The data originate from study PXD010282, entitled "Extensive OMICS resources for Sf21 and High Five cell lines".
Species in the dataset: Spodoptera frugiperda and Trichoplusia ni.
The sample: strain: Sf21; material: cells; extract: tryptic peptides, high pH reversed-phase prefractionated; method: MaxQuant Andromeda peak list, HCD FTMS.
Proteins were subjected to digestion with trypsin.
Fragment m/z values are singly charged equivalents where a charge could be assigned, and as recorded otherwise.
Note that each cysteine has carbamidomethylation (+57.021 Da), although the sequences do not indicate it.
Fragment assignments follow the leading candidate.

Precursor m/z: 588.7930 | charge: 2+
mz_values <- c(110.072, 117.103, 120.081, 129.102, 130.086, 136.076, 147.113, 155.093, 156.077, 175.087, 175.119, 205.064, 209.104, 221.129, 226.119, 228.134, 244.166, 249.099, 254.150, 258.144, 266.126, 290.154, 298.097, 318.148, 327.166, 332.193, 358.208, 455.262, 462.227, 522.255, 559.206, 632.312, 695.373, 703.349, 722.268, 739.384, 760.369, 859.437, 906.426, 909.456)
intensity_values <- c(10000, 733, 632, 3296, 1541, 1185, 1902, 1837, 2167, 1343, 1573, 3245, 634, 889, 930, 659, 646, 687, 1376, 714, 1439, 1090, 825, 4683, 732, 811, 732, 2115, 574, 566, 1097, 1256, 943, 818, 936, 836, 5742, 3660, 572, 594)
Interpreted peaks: 175.119 (y1), 632.312 (y6), 760.369 (y8), 859.437 (y9), 205.064 (b2), 318.148 (b3), 703.349 (b8), 254.150 (b3-64), 290.154 (a3), 228.134 (int VGA)
Possible peptides:
1) M[+15.9949]GLVGAGTNNAR (99%)
Molecular formula: C46H81N17O17S
Precursor error: -0.2 ppm
Specificity: one end was not made by the enzyme
Residues whose order the peaks leave open: M1-G2, G5-A6, G7-T8, N9-A11